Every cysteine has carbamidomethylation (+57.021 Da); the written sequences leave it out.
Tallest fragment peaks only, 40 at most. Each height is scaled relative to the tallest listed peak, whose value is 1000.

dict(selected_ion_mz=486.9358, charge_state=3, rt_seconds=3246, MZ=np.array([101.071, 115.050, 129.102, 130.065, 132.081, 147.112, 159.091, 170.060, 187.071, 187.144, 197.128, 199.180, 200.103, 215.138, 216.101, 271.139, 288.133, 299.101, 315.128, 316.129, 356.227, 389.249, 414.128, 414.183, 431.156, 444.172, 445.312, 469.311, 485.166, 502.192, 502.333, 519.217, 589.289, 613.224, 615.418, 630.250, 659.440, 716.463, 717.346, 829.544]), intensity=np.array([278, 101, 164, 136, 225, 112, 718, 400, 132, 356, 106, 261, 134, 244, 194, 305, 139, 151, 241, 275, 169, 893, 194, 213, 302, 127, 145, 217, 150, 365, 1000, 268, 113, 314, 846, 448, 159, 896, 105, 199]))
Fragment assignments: 147.112 is y1+ +K | 389.249 is y2+ +K[GG] | 502.333 is y3+ +L | 615.418 is y4+ +L | 716.463 is y5+ +T | 829.544 is y6+ +I | 316.129 is b2+ +WE | 431.156 is b3+ +D | 502.192 is b4+ +A | 630.250 is b5+ +Q | 129.102 is y1-H2O+ | 613.224 is b5-NH3+ | 288.133 is a2+ | 187.071 is DA internal | 187.144 is IT-CO internal | 197.128 is IT-H2O internal | 200.103 is AQ internal | 215.138 is IT internal | 315.128 is DAQ internal | 356.227 is LK[GG] internal | 444.172 is EDAQ internal | 469.311 is LLK[GG] internal | 101.071 is immonium Q | 159.091 is immonium W
Match: WEDAQITLLK[GG]K (prob. 99%)
PTMs: a diglycine remnant of ubiquitin on K10
Formula: C66H107N17O20
Calculated monoisotopic mass: 1457.7878 Da
Matched intensity: 74%
Backbone bonds with an ion: 9 of 10

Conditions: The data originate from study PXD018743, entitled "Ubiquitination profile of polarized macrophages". The sample is from Mus musculus. Peptides were produced with trypsin as the protease. The measurements used Q Exactive as the mass spectrometer and HCD for fragmentation.